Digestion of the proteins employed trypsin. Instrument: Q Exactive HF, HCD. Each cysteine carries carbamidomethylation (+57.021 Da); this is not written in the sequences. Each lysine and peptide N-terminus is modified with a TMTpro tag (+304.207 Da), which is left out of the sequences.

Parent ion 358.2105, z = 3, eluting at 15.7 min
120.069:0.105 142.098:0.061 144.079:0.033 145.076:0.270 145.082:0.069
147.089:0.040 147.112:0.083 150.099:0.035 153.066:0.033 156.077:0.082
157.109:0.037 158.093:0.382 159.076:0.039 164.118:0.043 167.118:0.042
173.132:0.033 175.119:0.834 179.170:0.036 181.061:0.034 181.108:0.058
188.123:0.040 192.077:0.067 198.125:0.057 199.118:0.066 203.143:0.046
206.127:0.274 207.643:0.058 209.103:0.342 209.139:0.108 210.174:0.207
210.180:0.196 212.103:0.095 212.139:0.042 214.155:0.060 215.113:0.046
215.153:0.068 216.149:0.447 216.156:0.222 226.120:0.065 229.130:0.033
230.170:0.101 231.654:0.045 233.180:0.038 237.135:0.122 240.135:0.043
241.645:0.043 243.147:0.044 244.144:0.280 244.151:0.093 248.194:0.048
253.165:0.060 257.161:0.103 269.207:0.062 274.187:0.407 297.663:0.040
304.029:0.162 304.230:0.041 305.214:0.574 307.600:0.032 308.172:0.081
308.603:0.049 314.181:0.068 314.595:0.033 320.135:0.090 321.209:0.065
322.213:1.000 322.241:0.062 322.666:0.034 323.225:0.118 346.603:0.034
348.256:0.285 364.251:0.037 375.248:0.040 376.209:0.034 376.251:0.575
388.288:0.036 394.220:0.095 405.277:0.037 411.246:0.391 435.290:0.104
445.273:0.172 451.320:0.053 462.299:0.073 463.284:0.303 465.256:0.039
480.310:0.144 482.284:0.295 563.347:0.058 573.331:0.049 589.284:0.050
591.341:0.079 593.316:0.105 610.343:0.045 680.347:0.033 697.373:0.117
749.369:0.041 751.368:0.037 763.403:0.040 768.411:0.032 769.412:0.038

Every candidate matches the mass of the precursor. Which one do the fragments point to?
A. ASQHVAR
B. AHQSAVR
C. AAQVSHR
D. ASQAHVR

D, peptide ASQAHVR.

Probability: 99%
Peak assignments:
ion	m/z
y1-H2O	157.109
y1-NH3	158.093
y1	175.119
y3^2	206.127
y4^2	241.645
y2-NH3	257.161
y2	274.187
intact tag	305.214
internal AHV	308.172
a1	348.256
b1	376.251
y3-NH3	394.220
y3	411.246
a2	435.290
b2-H2O	445.273
b2	463.284
y4-NH3	465.256
y4	482.284
a3	563.347
b3-H2O	573.331
b3	591.341
y5-NH3	593.316
y5	610.343
y6-NH3	680.347
y6	697.373